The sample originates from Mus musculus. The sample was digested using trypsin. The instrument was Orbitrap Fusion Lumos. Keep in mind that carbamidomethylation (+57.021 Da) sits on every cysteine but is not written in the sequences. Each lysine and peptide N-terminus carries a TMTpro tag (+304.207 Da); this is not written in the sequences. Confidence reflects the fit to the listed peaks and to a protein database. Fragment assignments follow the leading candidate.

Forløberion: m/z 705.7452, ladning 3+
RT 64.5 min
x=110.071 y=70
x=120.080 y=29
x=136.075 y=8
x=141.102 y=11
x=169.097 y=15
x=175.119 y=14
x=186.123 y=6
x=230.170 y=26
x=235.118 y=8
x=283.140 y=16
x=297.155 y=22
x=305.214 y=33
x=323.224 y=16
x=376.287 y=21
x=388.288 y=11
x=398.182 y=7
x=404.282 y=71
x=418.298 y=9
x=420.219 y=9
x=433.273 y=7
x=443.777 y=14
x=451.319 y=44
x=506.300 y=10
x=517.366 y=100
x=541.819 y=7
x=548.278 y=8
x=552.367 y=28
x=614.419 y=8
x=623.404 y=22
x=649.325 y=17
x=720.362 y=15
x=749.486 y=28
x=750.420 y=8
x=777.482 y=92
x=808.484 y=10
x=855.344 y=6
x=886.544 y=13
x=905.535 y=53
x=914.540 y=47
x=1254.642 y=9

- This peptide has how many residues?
  The peptide is 14 residues long.

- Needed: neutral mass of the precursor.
  2114.214 Da, the result of (m/z minus 1.00728) times 3.

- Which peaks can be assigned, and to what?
  m/z 451.319: y1
m/z 552.367: y2
m/z 623.404: y3
m/z 808.484: y5
m/z 905.535: y6
m/z 404.282: b1
m/z 517.366: b2
m/z 614.419: b3
m/z 777.482: b4
m/z 914.540: b5
m/z 506.300: b6^2
m/z 541.819: b7^2
m/z 376.287: a1
m/z 749.486: a4
m/z 886.544: a5
m/z 141.102: PA-CO internal
m/z 169.097: PA internal
m/z 235.118: HP internal
m/z 283.140: QPG internal
m/z 297.155: PAQ internal
m/z 398.182: PYH internal
m/z 110.071: imm H
m/z 136.075: imm Y
m/z 305.214: tag ion

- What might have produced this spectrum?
  VLPYHPAQPGQATK
P(correct): 99%